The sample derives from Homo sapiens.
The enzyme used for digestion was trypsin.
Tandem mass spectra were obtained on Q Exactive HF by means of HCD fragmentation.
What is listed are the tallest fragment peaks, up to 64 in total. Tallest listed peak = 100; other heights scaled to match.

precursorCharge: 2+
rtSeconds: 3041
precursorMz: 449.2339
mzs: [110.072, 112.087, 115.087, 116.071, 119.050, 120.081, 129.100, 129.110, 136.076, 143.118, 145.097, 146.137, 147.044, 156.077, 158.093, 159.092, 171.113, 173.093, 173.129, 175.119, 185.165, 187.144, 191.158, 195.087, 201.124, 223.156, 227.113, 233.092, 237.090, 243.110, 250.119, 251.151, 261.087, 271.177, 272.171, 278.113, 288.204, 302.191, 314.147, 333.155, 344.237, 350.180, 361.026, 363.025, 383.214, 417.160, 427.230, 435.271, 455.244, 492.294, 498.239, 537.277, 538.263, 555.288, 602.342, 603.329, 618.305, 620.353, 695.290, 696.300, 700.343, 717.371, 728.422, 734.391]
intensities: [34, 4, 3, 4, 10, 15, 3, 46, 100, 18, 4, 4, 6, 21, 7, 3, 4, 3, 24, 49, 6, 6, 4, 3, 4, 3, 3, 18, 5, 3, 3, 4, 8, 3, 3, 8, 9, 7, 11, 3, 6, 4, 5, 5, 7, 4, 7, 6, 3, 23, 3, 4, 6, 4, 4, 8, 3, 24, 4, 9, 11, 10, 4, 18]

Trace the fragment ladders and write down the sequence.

Neutral precursor mass: 896.453 Da, from m/z 449.2339 at charge 2+.

We read the y series from the C-terminus, starting from water plus a proton (19.018):
y1 175.119: +156.101 = R
y2 288.204: +113.085 = L/I
y3 435.271: +147.067 = F
y4 492.294: +57.023 = G
y5 620.353: +128.059 = Q
y6 734.391: +114.038 = N
Between the last y ion and the whole peptide (MH+): 163.07 = Y

For the matched peptide, YNQGFIR, the calculated mass is 896.450 Da. Note that the steps do not separate L from I.

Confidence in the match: confident
Peak assignments: 175.119: y1; 288.204: y2; 435.271: y3; 492.294: y4; 620.353: y5; 734.391: y6; 278.113: b2; 158.093: y1-NH3; 271.177: y2-NH3; 603.329: y5-NH3; 717.371: y6-NH3; 261.087: b2-NH3; 250.119: a2; 243.110: internal NQ; 333.155: internal QGF; 112.087: immonium R-NH3; 120.081: immonium F; 136.076: immonium Y